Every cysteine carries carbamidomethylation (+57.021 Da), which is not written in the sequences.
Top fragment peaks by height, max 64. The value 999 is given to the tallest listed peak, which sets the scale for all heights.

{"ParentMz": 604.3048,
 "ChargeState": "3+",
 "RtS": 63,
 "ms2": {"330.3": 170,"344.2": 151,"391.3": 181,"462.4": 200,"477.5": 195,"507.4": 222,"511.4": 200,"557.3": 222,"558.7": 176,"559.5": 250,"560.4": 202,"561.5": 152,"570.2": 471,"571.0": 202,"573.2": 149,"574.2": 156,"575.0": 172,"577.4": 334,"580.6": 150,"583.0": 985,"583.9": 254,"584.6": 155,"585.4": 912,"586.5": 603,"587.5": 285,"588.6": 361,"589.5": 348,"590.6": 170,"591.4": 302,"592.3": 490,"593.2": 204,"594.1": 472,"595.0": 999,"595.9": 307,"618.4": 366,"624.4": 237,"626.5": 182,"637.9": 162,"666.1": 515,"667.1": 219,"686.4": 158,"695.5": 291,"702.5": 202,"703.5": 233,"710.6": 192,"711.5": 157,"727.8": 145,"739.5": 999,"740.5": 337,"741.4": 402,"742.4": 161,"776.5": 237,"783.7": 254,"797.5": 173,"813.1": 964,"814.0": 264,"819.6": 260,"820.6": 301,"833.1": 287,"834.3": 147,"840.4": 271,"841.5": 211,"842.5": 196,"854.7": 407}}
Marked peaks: 624.4 is y5, 695.5 is y6, 686.4 is y12^2+, 626.5 is b6, 741.4 is b7, 840.4 is b8, 558.7 is b10^2+, 776.5 is b14^2+, 833.1 is b15^2+, 511.4 is y4 or b5, 742.4 is b7 isotope
Peptide call: RPVSADDVEM[Oxidation]ALNHIK
Match confidence: 99%
Modified residues: oxidation on M10 | Elemental formula: C76H127N23O26S | Calculated mass: 1809.9043 Da | Precursor error: -6.5 ppm | Matched intensity: 13% | Bonds covered: 8 of 15 | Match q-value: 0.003

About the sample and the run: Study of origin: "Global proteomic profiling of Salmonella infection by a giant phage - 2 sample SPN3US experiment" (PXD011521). Proteins were proteolysed with trypsin. Spectra from LTQ Orbitrap Velos. Fragment m/z values are accurate only to about 0.5.